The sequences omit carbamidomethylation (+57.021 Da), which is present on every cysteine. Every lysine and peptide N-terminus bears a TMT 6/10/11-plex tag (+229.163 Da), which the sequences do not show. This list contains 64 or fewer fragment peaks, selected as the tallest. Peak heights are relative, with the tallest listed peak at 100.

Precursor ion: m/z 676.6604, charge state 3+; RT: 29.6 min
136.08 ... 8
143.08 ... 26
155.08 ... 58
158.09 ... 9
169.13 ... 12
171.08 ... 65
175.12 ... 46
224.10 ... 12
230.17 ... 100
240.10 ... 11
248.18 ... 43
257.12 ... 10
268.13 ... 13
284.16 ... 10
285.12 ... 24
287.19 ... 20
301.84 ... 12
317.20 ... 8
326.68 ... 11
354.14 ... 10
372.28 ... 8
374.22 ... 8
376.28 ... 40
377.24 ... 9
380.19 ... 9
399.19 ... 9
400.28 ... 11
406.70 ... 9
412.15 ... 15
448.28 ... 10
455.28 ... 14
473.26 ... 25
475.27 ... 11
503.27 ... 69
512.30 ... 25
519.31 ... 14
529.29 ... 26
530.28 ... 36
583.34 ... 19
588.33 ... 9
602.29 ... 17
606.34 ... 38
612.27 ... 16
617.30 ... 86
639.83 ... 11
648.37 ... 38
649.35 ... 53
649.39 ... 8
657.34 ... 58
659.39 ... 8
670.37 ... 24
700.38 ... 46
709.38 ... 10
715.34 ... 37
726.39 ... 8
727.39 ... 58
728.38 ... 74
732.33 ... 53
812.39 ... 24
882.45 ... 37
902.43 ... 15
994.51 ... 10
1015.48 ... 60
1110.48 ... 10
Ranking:
#1 SGEPGAPGMP(ox)GLDGAQGER	highly likely
#2 SGEPGAPGM(ox)PGLDGAQGER	less likely
The doubt is over which residue is modified.
Mods: oxidation on P10
Molecular formula: C80[13C]4H135N24[15N]O31S
Monoisotopic mass: 2026.9581 Da
Protein match: Type I collagen (A0A3G1ZIU1)
Precursor neutral mass: 2026.959 Da
Order not shown by the fragments: P4-G5, P7-G8, G11-L12, G14-E18
Marked peaks, taking the likeliest candidate: {"y1+": 175.12, "y6+": 617.30, "y7+": 732.33, "y9+": 902.43, "y10+": 1015.48, "b1+": 317.20, "b2+": 374.22, "b3+": 503.27, "b5+": 657.34, "b6+": 728.38, "b8+": 882.45, "y1-NH3+": 158.09, "a3+": 475.27, "a6+": 700.38, "int GAQ": 257.12, "int P(ox)GL": 284.16, "int PGAPG": 380.19, "int P(ox)GLD": 399.19, "intact tag": 230.17}

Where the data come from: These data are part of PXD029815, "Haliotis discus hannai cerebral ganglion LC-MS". The sample originates from Haliotis discus hannai. Sample details: run type: fraction series; material: cerebral ganglion; time of day: 00:00 (group D) and 12:00 (group L) mixed in TMT set. Digested with trypsin. How were the spectra acquired? On LTQ FT, using HCD.